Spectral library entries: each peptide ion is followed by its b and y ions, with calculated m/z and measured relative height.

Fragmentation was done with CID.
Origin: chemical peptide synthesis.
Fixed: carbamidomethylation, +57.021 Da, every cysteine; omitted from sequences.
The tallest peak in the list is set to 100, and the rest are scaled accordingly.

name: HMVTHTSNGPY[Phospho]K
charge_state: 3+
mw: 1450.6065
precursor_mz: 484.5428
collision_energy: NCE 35
peaks:
  - [269.107, 29, "b2"]
  - [272.612, 1, "y4 2+"]
  - [303.644, 27, "b5 2+"]
  - [329.633, 4, "y5 2+"]
  - [354.168, 49, "b6 2+"]
  - [368.175, 6, "b3"]
  - [373.149, 3, "y6 2+"]
  - [390.142, 3, "y2"]
  - [397.684, 15, "b7 2+"]
  - [423.673, 26, "y7 2+"]
  - [454.706, 20, "b8 2+"]
  - [469.223, 16, "b4"]
  - [492.203, 4, "y8 2+"]
  - [531.743, 5, "b10 2+"]
  - [542.727, 9, "y9 2+"]
  - [544.217, 29, "y4"]
  - [592.261, 43, "y10 2+"]
  - [606.282, 19, "b5"]
  - [653.258, 24, "b11 2+"]
  - [658.260, 100, "y5"]
  - [707.329, 2, "b6"]
  - [745.292, 41, "y6"]
  - [794.361, 1, "b7"]
  - [846.339, 25, "y7"]
  - [965.426, 1, "b9"]
  - [983.398, 1, "y8"]

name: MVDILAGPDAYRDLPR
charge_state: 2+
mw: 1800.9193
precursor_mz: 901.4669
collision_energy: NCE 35
peaks:
  - [272.172, 2, "y2"]
  - [346.143, 6, "b3"]
  - [385.256, 37, "y3"]
  - [459.227, 3, "b4"]
  - [500.283, 4, "y4"]
  - [503.259, 1, "y8 2+"]
  - [551.786, 2, "y9 2+"]
  - [572.311, 4, "b5"]
  - [580.296, 6, "y10 2+"]
  - [615.815, 10, "y11 2+"]
  - [643.348, 4, "b6"]
  - [656.384, 3, "y5"]
  - [672.357, 5, "y12 2+"]
  - [700.370, 4, "b7"]
  - [728.899, 100, "y13 2+"]
  - [765.885, 2, "b14 2+"]
  - [786.412, 7, "y14 2+"]
  - [797.423, 3, "b8"]
  - [814.411, 3, "b15 2+"]
  - [819.447, 3, "y6"]
  - [835.947, 2, "y15 2+"]
  - [890.484, 29, "y7"]
  - [1005.511, 1, "y8"]
  - [1102.564, 3, "y9"]
  - [1159.585, 3, "y10"]
  - [1230.623, 3, "y11"]
  - [1302.651, 3, "b12"]
  - [1417.678, 47, "b13"]
  - [1530.762, 6, "b14"]
  - [1627.815, 3, "b15"]

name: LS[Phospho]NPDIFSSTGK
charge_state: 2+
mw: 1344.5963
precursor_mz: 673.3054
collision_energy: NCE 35
peaks:
  - [204.134, 4, "y2"]
  - [281.090, 4, "b2"]
  - [305.182, 6, "y3"]
  - [370.203, 2, "y7 2+"]
  - [392.214, 10, "y4"]
  - [395.133, 8, "b3"]
  - [476.243, 7, "y9 2+"]
  - [479.246, 47, "y5"]
  - [492.185, 3, "b4"]
  - [533.264, 15, "y10 2+"]
  - [607.212, 7, "b5"]
  - [616.763, 14, "y11 2+"]
  - [626.314, 100, "y6"]
  - [720.296, 5, "b6"]
  - [739.398, 12, "y7"]
  - [854.425, 5, "y8"]
  - [867.365, 12, "b7"]
  - [951.478, 70, "y9"]
  - [954.397, 1, "b8"]
  - [1065.521, 15, "y10"]
  - [1142.477, 1, "b10"]
  - [1199.498, 3, "b11"]
  - [1232.520, 2, "y11"]

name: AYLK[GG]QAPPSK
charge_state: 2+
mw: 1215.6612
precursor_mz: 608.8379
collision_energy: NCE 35
peaks:
  - [234.145, 1, "y2"]
  - [235.108, 5, "b2"]
  - [331.198, 8, "y3"]
  - [348.192, 3, "b3"]
  - [428.250, 100, "y4"]
  - [435.246, 6, "y7 2+"]
  - [443.743, 2, "b7 2+"]
  - [492.269, 44, "b8 2+"]
  - [499.287, 17, "y5"]
  - [535.785, 1, "b9 2+"]
  - [573.319, 5, "y9 2+"]
  - [590.330, 15, "b4"]
  - [627.346, 14, "y6"]
  - [718.388, 9, "b5"]
  - [789.425, 74, "b6"]
  - [869.484, 15, "y7"]
  - [886.478, 7, "b7"]
  - [982.568, 7, "y8"]
  - [983.531, 3, "b8"]
  - [1070.563, 5, "b9"]

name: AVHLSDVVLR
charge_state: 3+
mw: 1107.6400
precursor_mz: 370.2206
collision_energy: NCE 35
peaks:
  - [171.113, 2, "b2"]
  - [175.119, 4, "y1"]
  - [194.139, 19, "y3 2+"]
  - [243.674, 11, "y4 2+"]
  - [254.648, 1, "b5 2+"]
  - [288.203, 75, "y2"]
  - [301.187, 2, "y5 2+"]
  - [312.161, 12, "b6 2+"]
  - [361.695, 38, "b7 2+"]
  - [387.271, 100, "y3"]
  - [411.229, 17, "b8 2+"]
  - [467.771, 2, "b9 2+"]
  - [469.775, 3, "y8 2+"]
  - [486.340, 6, "y4"]
  - [508.288, 3, "b5"]
  - [601.367, 1, "y5"]
  - [623.315, 27, "b6"]
  - [722.383, 32, "b7"]

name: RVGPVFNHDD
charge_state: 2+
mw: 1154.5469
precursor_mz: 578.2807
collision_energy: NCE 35
peaks:
  - [249.072, 2, "y2"]
  - [313.198, 1, "b3"]
  - [386.131, 10, "y3"]
  - [454.248, 26, "b8 2+"]
  - [500.174, 10, "y4"]
  - [509.319, 16, "b5"]
  - [511.762, 100, "b9 2+"]
  - [647.242, 7, "y5"]
  - [656.388, 13, "b6"]
  - [770.431, 25, "b7"]
  - [843.363, 2, "y7"]
  - [900.385, 2, "y8"]
  - [907.490, 5, "b8"]
  - [999.453, 2, "y9"]

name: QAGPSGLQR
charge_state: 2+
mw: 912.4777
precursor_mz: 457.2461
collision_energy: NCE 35
peaks:
  - [175.119, 48, "y1"]
  - [200.103, 23, "b2"]
  - [257.124, 5, "b3"]
  - [303.178, 100, "y2"]
  - [329.188, 65, "y6 2+"]
  - [354.177, 1, "b4"]
  - [357.698, 87, "y7 2+"]
  - [393.217, 3, "y8 2+"]
  - [416.262, 25, "y3"]
  - [441.209, 4, "b5"]
  - [473.283, 85, "y4"]
  - [560.315, 20, "y5"]
  - [611.315, 3, "b7"]
  - [657.368, 19, "y6"]
  - [714.389, 57, "y7"]
  - [739.373, 3, "b8"]
  - [785.426, 3, "y8"]

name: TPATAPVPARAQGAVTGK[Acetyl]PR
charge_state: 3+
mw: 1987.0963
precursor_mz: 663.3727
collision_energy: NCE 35
peaks:
  - [270.145, 2, "b3"]
  - [371.193, 2, "b4"]
  - [442.230, 7, "b5"]
  - [499.299, 1, "y4"]
  - [591.839, 2, "y11 2+"]
  - [600.346, 2, "y5"]
  - [638.351, 1, "b7"]
  - [645.352, 1, "b14 2+"]
  - [675.884, 8, "y13 2+"]
  - [694.886, 1, "b15 2+"]
  - [725.418, 1, "y14 2+"]
  - [773.920, 100, "b17 2+"]
  - [809.463, 20, "y16 2+"]
  - [859.987, 13, "y17 2+"]
  - [895.505, 9, "y18 2+"]

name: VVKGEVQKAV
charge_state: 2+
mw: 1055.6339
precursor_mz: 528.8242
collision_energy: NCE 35
peaks:
  - [189.123, 4, "y2"]
  - [199.144, 9, "b2"]
  - [317.218, 10, "y3"]
  - [327.239, 2, "b3"]
  - [384.261, 3, "b4"]
  - [429.756, 98, "y8 2+"]
  - [434.766, 19, "b8 2+"]
  - [445.277, 7, "y4"]
  - [470.285, 100, "b9 2+"]
  - [479.290, 27, "y9 2+"]
  - [513.303, 24, "b5"]
  - [544.345, 9, "y5"]
  - [612.372, 12, "b6"]
  - [673.388, 4, "y6"]
  - [730.409, 35, "y7"]
  - [740.430, 18, "b7"]
  - [858.504, 25, "y8"]
  - [868.525, 14, "b8"]
  - [939.562, 3, "b9"]

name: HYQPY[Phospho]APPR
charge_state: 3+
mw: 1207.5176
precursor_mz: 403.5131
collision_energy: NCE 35
peaks:
  - [175.119, 3, "y1"]
  - [185.116, 26, "y3 2+"]
  - [220.634, 5, "y4 2+"]
  - [263.624, 2, "b4 2+"]
  - [272.172, 11, "y2"]
  - [301.130, 4, "b2"]
  - [342.149, 2, "y5 2+"]
  - [369.224, 67, "y3"]
  - [385.139, 100, "b5 2+"]
  - [390.676, 75, "y6 2+"]
  - [420.657, 18, "b6 2+"]
  - [429.188, 32, "b3"]
  - [440.262, 44, "y4"]
  - [517.710, 1, "b8 2+"]
  - [526.241, 8, "b4"]
  - [683.291, 3, "y5"]
  - [769.271, 12, "b5"]
  - [840.308, 8, "b6"]

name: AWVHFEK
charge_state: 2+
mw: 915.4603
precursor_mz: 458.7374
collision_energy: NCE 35
peaks:
  - [147.113, 3, "y1"]
  - [258.124, 46, "b2"]
  - [276.155, 2, "y2"]
  - [330.179, 4, "y5 2+"]
  - [357.192, 4, "b3"]
  - [423.224, 33, "y3"]
  - [494.251, 6, "b4"]
  - [560.283, 39, "y4"]
  - [641.319, 8, "b5"]
  - [659.351, 100, "y5"]
  - [770.362, 15, "b6"]
  - [845.430, 2, "y6"]